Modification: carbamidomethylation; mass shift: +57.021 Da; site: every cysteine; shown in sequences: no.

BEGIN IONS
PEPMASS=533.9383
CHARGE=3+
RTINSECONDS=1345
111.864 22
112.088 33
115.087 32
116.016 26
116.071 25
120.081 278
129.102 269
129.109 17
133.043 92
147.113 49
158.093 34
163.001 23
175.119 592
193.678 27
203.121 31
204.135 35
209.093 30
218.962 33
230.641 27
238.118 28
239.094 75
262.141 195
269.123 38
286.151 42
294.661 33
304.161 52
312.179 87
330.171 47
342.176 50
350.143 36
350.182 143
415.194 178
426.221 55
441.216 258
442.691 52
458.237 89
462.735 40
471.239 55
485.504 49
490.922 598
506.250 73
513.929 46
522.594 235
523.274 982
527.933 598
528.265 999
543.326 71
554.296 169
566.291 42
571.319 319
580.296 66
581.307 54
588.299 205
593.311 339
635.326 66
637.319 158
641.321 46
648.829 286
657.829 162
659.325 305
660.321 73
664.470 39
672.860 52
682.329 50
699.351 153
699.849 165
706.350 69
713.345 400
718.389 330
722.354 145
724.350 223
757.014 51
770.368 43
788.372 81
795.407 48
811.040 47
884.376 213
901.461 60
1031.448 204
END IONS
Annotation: 528.265 -> precursor-NH3 3+, 527.933 -> precursor-H2O 3+, 490.922 -> y11 3+, 175.119 -> y1, 713.345 -> b11 2+, 593.311 -> y9 2+, 659.325 -> y5, 648.829 -> b10 2+, 120.081 -> imm(F), 441.216 -> y3, 588.299 -> y4, 415.194 -> b3, 657.829 -> y10 2+, 699.351 -> b5, 350.182 -> b5 2+, 788.372 -> y6, 580.296 -> b9 2+, 901.461 -> y7, 471.239 -> b7 2+, 304.161 -> y2, 682.329 -> b5-NH3, 795.407 -> b6-NH3, 330.171 -> y5 2+, 641.321 -> y5-H2O, 770.368 -> y6-H2O, 286.151 -> b2, 462.735 -> b7-NH3 2+, 269.123 -> b2-NH3, 158.093 -> y1-NH3, 112.088 -> imm(R-NH3)
Assignment: EREQRLEAFHER [0.98]
PTMs: none
Precursor error: +1.1 ppm
Matched intensity: 54%
Protein match: Scaffold attachment factor B2 (SAFB2, Q14151)
Taxon: Homo sapiens
Probably co-isolated: KTNNIFCSNPNHR, 3+, precursor 534.59. Ions: 312.179 -> y2, 426.221 -> y3, 458.237 -> b4, 523.274 -> y4, 571.319 -> b5, 637.319 -> y5, 718.389 -> b6, 724.350 -> y6, 884.376 -> y7, 1031.448 -> y8

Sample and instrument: The sample was sourced from Homo sapiens. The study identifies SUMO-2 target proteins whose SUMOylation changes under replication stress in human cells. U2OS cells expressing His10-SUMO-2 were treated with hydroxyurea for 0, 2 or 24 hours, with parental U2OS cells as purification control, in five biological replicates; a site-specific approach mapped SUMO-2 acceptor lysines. Digestion: trypsin. Precursor fragmentation: HCD.